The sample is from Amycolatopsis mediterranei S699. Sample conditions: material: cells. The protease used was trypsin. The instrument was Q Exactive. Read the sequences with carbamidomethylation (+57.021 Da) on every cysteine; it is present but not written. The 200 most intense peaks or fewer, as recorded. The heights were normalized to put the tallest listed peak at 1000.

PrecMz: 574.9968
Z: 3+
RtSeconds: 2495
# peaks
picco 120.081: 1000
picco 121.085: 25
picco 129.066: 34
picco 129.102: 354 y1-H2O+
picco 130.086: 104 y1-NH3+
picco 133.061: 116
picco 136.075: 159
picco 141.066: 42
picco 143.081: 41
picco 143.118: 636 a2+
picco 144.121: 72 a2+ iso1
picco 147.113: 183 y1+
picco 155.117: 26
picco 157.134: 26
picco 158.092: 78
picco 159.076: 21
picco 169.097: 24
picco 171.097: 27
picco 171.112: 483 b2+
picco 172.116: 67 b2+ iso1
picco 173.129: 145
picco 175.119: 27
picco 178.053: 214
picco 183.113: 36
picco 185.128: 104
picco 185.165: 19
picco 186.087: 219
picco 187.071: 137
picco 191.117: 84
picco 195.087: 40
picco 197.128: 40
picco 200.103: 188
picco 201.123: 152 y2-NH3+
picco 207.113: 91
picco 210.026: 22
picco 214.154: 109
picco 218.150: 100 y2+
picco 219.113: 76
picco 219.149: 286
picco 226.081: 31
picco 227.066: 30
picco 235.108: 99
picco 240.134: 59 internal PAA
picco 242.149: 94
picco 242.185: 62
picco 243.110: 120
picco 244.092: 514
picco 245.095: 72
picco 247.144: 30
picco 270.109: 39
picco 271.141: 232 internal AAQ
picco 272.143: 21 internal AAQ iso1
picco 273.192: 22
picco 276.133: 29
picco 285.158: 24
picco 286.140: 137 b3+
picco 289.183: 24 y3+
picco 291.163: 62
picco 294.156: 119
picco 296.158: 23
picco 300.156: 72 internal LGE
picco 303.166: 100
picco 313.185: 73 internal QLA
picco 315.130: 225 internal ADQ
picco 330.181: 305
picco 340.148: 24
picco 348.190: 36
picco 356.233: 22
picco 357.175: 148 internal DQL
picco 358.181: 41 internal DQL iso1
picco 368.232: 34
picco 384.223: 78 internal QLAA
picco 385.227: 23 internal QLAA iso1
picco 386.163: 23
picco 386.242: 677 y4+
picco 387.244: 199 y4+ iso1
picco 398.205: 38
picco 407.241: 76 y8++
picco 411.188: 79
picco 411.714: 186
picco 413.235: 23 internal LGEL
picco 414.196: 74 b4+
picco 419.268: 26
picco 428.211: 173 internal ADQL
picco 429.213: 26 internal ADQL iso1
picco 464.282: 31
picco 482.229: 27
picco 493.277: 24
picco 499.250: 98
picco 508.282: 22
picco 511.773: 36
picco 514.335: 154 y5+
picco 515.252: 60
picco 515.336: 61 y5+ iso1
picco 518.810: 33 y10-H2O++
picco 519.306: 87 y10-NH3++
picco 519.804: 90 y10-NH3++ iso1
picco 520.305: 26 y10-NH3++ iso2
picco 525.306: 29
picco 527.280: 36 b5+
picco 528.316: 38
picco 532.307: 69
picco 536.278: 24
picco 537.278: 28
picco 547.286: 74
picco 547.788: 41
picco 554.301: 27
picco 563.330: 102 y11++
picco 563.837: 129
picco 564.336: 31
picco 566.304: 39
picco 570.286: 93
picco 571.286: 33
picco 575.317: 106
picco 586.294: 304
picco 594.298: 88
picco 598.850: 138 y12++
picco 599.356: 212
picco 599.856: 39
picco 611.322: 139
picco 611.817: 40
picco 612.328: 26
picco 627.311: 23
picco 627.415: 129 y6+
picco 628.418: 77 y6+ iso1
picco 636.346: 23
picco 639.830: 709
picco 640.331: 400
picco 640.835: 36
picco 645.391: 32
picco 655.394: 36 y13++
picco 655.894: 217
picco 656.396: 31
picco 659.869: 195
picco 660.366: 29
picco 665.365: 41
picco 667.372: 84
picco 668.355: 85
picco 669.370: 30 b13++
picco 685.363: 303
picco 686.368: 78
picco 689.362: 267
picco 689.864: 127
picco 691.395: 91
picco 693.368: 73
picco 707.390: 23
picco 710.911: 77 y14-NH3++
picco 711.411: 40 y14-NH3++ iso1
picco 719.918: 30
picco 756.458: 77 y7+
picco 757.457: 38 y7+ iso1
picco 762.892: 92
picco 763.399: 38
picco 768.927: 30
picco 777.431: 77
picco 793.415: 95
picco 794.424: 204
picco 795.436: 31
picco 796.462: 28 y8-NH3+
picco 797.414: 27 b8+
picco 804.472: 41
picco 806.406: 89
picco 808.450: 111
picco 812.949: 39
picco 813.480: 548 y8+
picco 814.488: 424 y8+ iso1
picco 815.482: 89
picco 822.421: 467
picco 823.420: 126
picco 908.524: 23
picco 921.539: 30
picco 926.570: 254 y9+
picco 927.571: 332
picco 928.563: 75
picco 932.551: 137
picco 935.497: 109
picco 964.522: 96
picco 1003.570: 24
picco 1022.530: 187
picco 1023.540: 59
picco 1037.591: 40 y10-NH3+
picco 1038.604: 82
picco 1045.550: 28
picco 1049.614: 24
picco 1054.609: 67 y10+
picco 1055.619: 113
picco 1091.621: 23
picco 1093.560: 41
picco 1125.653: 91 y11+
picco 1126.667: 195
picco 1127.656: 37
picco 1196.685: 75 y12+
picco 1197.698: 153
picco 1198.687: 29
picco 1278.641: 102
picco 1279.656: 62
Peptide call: VADQLAAQLGELKPAAK
Est. probability: 0.99
Formula: C76H131N21O24 | Theoretical neutral mass: 1721.9676 Da | Backbone bonds with an ion: 15 of 16 | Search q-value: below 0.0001 | Organism: Amycolatopsis mediterranei | Observed mass: 1721.969 Da | Order not shown by the fragments: V1-A2
Apparently also in the isolation window: LSFVGGAASLHVAEGGPR [z=3] - y1+ 175.119, b3+ 348.190, y5+ 515.252, y6+ 586.294, y7+ 685.363, y8+ 822.421, y9+ 935.497, y10+ 1022.530, y14+ 1278.641